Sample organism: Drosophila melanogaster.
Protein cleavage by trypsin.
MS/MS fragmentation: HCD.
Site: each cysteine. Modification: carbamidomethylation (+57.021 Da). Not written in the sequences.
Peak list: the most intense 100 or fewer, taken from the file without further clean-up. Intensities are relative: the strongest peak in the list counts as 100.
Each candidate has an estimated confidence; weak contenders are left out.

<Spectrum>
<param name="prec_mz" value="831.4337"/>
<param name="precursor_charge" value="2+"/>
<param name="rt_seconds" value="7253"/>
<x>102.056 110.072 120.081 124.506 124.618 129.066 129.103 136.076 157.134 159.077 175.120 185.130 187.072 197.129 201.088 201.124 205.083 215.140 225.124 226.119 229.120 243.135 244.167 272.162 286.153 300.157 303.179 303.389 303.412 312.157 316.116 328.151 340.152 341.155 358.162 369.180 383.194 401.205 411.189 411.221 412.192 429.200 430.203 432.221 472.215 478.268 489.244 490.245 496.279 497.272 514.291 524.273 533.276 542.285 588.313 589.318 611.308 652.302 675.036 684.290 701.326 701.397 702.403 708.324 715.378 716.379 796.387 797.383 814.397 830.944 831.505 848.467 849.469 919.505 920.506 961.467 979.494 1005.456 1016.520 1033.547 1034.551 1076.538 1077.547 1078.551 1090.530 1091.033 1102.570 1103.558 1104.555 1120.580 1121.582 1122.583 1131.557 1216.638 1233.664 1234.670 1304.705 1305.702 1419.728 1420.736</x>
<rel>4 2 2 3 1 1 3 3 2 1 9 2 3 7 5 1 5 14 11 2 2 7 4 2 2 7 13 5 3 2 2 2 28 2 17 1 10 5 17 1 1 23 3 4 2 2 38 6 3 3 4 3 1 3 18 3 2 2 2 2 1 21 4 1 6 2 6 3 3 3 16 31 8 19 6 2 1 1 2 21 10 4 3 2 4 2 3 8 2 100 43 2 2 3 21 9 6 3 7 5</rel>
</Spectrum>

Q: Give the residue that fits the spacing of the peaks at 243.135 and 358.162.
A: It works out to 115.027, which fits aspartate (D) (residue mass 115.027).

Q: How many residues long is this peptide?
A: 15 amino acid residues.

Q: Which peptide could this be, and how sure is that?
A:
#1 ELDAISNAFLVGEQR, 99%

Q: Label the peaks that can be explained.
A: 1120.580 [y10], 1121.582 [y10 iso1], 489.244 [y4], 848.467 [y7], 340.152 [b3-H2O], 429.200 [b4], 701.397 [y6], 1033.547 [y9], 1233.664 [y11], 919.505 [y8], 588.313 [y5], 358.162 [b3], 411.189 [b4-H2O], 215.140 [a2], 303.179 [y2], 225.124 [b2-H2O], 1034.551 [y9 iso1], 1234.670 [y11 iso1], 175.120 [y1], 849.469 [y7 iso1], 1103.558 [y10-NH3], 300.157 [LDA internal], 1419.728 [y13], 243.135 [b2], 1304.705 [y12], 920.506 [y8 iso1], 490.245 [y4 iso1], 796.387 [b8-H2O], 1420.736 [y13 iso1], 401.205 [a4], 514.291 [a5], 432.221 [y3], 702.403 [y6 iso1], 102.056 [a1], 1305.702 [y12 iso1], 524.273 [b5-H2O], 1102.570 [y10-H2O], 542.285 [b5], 430.203 [b4 iso1], 797.383 [b8-H2O iso1], 187.072 [DA internal], 814.397 [b8], 589.318 [y5 iso1], 1216.638 [y11-NH3], 120.081 [imm. F], 1104.555 [y10-NH3 iso1], 611.308 [b6-H2O], 1122.583 [y10 iso2], 341.155 [b3-H2O iso1], 961.467 [b9], 157.134 [AI-CO internal], 272.162 [AIS internal], 1016.520 [y9-NH3], 229.120 [LD internal], 286.153 [y2-NH3], 472.215 [y4-NH3], 185.130 [AI internal], 412.192 [b4-H2O iso1], 159.077 [DA-CO internal], 201.124 [IS internal]

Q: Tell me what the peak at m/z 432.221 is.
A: m/z 432.221 is labelled y3, which refers to the last 3 residues (EQR), charge 1+.

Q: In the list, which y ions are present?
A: y1, y2, y3, y4, y5, y6, y7, y8, y9, y10, y11, y12 and y13.

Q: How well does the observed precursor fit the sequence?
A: The deviation from the calculated m/z of 831.4283 is +6.5 ppm.